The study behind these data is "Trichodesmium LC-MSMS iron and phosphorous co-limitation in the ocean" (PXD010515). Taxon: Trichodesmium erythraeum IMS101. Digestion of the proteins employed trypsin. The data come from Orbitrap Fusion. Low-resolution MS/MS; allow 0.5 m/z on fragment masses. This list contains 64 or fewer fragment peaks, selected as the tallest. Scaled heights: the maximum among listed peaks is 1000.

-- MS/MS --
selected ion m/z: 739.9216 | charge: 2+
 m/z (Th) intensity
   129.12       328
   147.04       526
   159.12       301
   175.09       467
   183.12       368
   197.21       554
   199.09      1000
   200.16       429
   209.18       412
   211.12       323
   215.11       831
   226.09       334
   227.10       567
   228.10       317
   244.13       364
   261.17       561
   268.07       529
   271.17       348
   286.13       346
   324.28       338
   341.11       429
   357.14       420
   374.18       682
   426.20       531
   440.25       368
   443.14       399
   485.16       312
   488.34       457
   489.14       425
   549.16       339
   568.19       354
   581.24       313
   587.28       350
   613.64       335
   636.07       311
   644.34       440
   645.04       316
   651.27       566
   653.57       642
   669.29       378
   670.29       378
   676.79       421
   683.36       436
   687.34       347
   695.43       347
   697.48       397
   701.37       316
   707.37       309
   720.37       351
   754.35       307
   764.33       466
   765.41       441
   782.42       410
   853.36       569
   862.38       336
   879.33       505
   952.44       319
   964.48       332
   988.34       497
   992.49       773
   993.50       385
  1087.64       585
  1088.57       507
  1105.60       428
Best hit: IPEFGHTPLILNK (almost certain, 99%)
Modifications: none; Monoisotopic mass: 1477.8293 Da; Error: -0.4 ppm; Intensity explained: 19%; Bonds covered: 7 of 12; Protein match: Glutamate--tRNA ligase (gltX, Q119Z5); Residues: 232-244; Organism: Trichodesmium erythraeum; Residues the ladder does not order: E3-T7
Assigned peaks: 147.04 = y1; 183.12 = a2; 211.12 = b2; 261.17 = y2; 374.18 = y3; 683.36 = y12(2+); 697.48 = y6; 782.42 = b7; 879.33 = b8; 992.49 = y9 or b9; 1105.60 = b10